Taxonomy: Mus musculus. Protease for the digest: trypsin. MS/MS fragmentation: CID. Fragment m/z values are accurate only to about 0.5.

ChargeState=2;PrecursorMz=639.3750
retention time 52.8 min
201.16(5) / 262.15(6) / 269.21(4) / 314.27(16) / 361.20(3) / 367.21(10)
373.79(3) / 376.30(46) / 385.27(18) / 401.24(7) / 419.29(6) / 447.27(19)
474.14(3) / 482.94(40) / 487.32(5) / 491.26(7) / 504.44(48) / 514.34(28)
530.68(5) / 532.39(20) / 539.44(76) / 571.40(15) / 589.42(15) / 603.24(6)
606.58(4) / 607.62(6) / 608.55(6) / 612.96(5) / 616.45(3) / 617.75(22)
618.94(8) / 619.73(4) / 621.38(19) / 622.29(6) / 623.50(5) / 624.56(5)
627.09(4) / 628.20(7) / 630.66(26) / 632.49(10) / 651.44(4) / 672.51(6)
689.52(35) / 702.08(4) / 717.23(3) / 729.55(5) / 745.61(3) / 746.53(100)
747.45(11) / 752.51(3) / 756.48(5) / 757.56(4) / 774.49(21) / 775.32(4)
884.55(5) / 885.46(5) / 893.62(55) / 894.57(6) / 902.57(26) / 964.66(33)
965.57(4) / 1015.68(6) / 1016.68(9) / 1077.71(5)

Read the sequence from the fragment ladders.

The precursor is at m/z 639.3750, its charge is 2+, and its neutral mass is 1276.735 Da.

y series | from C-terminus | start H2O + H+ (19.018):
y1 376.30: +357.28 = K(+229.16)
y2 504.44: +128.14 = Q
y3 632.49: +128.05 = Q
y4 689.52: +57.03 = G
y5 746.53: +57.01 = G
y6 893.62: +147.09 = F
y7 964.66: +71.04 = A
y8 1077.71: +113.05 = L/I
How far from the last y ion to MH+? 200.03 = possibly A + E, or L/I + S, or T + V

The b series is read from the N-terminus and starts from a proton (1.007):
b2 201.16: +200.15 = possibly A + E, or L/I + S, or T + V
b3 314.27: +113.11 = L/I
b4 385.27: +71.00 = A
b5 532.39: +147.12 = F
b6 589.42: +57.03 = G
b8 774.49: +185.07 = possibly A + N, or G + Q
b9 902.57: +128.08 = Q
What is left from the last b ion to MH+ less water: 357.16 = K(+229.16)

That gives <200.15>LAFGGQQK(+229.16); these steps do not settle the rest. Read L as L or I.

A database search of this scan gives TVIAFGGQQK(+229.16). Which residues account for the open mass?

200.15 Da is TV, whose residues add up to 200.116.
Total: 1276.734 Da calculated, 1276.735 Da from the precursor.

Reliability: 99%
Interpreted peaks: y5 = 746.53; y8++ = 539.44; y6 = 893.62; y2 = 504.44; y1 = 376.30; y7++ = 482.94; y4 = 689.52; y7 = 964.66; b5-H2O = 514.34; b9 = 902.57; parent-H2O++ = 630.66; b8 = 774.49; b5 = 532.39; y6++ = 447.27; b4 = 385.27; b3 = 314.27; b6-H2O = 571.40; b6 = 589.42; y5 13C = 747.45; y3 = 632.49; b4-H2O = 367.21; y4-NH3 = 672.51; y6 13C = 894.57; b8-H2O = 756.48; y2-NH3 = 487.32; y8 = 1077.71; y5-NH3 = 729.55; b9-H2O = 884.55; b2 = 201.16; y7 13C = 965.57; b8 13C = 775.32; y5++ = 373.79